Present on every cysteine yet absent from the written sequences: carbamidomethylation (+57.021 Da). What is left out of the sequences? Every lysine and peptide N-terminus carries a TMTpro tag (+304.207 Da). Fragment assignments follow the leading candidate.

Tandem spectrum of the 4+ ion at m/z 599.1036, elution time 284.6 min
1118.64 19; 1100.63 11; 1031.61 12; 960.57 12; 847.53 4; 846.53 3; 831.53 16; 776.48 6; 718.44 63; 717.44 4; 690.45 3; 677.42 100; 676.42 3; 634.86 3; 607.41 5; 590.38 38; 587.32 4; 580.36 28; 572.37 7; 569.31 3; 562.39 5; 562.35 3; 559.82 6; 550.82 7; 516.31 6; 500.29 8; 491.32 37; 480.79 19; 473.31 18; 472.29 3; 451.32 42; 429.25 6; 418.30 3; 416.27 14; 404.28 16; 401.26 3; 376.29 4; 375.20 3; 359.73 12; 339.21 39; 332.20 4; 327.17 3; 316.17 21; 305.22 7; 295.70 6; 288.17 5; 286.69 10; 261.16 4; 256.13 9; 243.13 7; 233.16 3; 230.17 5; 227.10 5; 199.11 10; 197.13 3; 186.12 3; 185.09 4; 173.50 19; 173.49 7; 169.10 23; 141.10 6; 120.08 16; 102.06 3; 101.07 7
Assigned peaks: 451.32 = y1+ +K | 580.36 = y2+ +E | 677.42 = y3+ +P | 339.21 = y3++ | 776.48 = y4+ +V | 847.53 = y5+ +A | 404.28 = b1+ +V | 491.32 = b2+ +S | 590.38 = b3+ +V | 718.44 = b4+ +Q | 831.53 = b5+ +L | 960.57 = b6+ +E | 1031.61 = b7+ +A | 1118.64 = b8+ +S | 562.35 = y2-H2O+ | 472.29 = y6-NH3++ | 473.31 = b2-H2O+ | 572.37 = b3-H2O+ | 1100.63 = b8-H2O+ | 376.29 = a1+ | 562.39 = a3+ | 690.45 = a4+ | 141.10 = int PA-CO | 169.10 = int PA | 185.09 = int SP | 197.13 = int VP | 199.11 = int PE-CO | 227.10 = int PE | 233.16 = int FL-CO | 243.13 = int LE | 256.13 = int ASP | 261.16 = int FL | 316.17 = int PAF | 327.17 = int ASPA | 332.20 = int AFL | 429.25 = int PAFL | 500.29 = int PAFLA | 101.07 = immonium Q | 102.06 = immonium E | 120.08 = immonium F | 305.22 = tag ion
Peptide matches:
#1 VSVQLEASPAFLAVPEK	99%
Precursor mass error: -0.4 ppm
Protein match: Alpha-2-macroglobulin (A2M, Q7SIH1)
Observed mass: 2392.385 Da
Order not shown by the fragments: P9-L12

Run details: The sample analysed here came from Mus musculus. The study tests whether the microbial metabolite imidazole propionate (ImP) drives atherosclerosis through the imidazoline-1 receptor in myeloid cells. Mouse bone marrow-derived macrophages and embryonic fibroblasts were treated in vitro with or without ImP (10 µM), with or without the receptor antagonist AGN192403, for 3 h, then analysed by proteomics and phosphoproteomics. Digestion: trypsin. Measured on Orbitrap Fusion (HCD).